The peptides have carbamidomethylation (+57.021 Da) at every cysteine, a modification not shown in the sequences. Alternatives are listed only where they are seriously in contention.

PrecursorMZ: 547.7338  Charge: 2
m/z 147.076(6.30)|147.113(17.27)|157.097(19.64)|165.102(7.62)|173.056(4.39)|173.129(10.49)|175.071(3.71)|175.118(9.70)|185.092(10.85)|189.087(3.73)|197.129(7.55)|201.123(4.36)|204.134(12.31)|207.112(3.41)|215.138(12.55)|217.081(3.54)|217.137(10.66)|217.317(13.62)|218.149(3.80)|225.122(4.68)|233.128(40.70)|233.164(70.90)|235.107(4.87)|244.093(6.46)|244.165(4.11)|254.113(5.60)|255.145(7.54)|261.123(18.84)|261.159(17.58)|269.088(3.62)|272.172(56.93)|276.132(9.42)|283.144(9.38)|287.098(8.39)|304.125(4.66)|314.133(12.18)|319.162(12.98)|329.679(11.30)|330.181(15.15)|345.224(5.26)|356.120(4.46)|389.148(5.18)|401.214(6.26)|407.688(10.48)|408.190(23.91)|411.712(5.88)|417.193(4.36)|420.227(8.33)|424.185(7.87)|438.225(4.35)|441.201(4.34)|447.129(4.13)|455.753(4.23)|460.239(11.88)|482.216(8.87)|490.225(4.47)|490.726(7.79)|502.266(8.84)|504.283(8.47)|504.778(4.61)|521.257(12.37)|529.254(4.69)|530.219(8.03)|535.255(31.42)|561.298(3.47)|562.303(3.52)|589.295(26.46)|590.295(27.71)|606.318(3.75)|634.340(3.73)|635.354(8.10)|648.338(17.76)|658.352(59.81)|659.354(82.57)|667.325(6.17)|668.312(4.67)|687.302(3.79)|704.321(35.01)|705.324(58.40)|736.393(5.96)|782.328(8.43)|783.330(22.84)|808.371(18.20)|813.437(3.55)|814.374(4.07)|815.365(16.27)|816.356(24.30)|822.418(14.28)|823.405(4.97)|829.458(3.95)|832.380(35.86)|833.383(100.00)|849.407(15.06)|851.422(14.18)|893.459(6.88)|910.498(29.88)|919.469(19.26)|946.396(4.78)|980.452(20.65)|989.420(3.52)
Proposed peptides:
* DGNCIDCIK, probable
Molecular formula: C42H71N13O17S2 | Calculated monoisotopic mass: 1093.4532 Da | Protein's organism: Bos taurus
Peak labels: 147.113: y1; 420.227: y3; 535.255: y4; 648.338: y5; 808.371: y6; 490.225: y8^2+; 173.056: b2; 287.098: b3; 447.129: b4; 269.088: b3-18

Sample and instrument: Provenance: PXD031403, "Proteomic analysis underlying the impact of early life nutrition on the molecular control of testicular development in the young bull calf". The sample was prepared from Bos taurus. Sample details: material: testes parenchyma. The protein sample was treated with trypsin for digestion. Spectra were acquired by HCD fragmentation; the instrument was Q Exactive.